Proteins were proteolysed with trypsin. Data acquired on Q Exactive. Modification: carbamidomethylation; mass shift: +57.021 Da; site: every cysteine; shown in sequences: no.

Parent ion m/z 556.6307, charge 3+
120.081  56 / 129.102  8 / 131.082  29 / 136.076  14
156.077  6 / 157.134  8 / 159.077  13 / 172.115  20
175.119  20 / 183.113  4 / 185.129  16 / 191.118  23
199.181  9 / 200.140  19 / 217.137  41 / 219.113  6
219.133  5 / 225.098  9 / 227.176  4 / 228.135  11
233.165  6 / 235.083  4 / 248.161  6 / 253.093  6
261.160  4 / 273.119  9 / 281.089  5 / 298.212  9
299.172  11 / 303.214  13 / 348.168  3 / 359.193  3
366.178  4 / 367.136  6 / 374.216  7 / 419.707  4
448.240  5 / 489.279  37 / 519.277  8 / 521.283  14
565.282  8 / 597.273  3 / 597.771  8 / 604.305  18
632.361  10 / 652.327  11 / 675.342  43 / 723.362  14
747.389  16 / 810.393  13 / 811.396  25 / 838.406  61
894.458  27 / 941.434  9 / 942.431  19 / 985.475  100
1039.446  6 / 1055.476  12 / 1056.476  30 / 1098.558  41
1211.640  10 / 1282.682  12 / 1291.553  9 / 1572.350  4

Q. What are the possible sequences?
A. SANIALIFYADGEKR - very strong, 99%

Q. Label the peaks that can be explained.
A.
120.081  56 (immonium F) / 129.102  8 (unassigned) / 131.082  29 (a2) / 136.076  14 (immonium Y)
156.077  6 (unassigned) / 157.134  8 (internal IA-CO) / 159.077  13 (b2) / 172.115  20 (unassigned)
175.119  20 (y1) / 183.113  4 (unassigned) / 185.129  16 (internal IA) / 191.118  23 (unassigned)
199.181  9 (internal LI-CO) / 200.140  19 (internal NI-CO) / 217.137  41 (unassigned) / 219.113  6 (unassigned)
219.133  5 (unassigned) / 225.098  9 (unassigned) / 227.176  4 (internal LI) / 228.135  11 (internal NI)
233.165  6 (internal IF-CO) / 235.083  4 (unassigned) / 248.161  6 (unassigned) / 253.093  6 (unassigned)
261.160  4 (internal IF) / 273.119  9 (b3) / 281.089  5 (unassigned) / 298.212  9 (internal IAL)
299.172  11 (internal ANI) / 303.214  13 (y2) / 348.168  3 (unassigned) / 359.193  3 (unassigned)
366.178  4 (unassigned) / 367.136  6 (unassigned) / 374.216  7 (unassigned) / 419.707  4 (y7++)
448.240  5 (unassigned) / 489.279  37 (y4) / 519.277  8 (unassigned) / 521.283  14 (unassigned)
565.282  8 (unassigned) / 597.273  3 (unassigned) / 597.771  8 (unassigned) / 604.305  18 (y5)
632.361  10 (unassigned) / 652.327  11 (unassigned) / 675.342  43 (y6) / 723.362  14 (unassigned)
747.389  16 (b14++) / 810.393  13 (unassigned) / 811.396  25 (unassigned) / 838.406  61 (y7)
894.458  27 (unassigned) / 941.434  9 (unassigned) / 942.431  19 (unassigned) / 985.475  100 (y8)
1039.446  6 (unassigned) / 1055.476  12 (unassigned) / 1056.476  30 (unassigned) / 1098.558  41 (y9)
1211.640  10 (y10) / 1282.682  12 (y11) / 1291.553  9 (unassigned) / 1572.350  4 (unassigned)
Probably mixed in: AFFDLAAETK (2+), giving 219.113 (b2) | 248.161 (y2) | 448.240 (y4) | 519.277 (y5) | 632.361 (y6) | 894.458 (y8)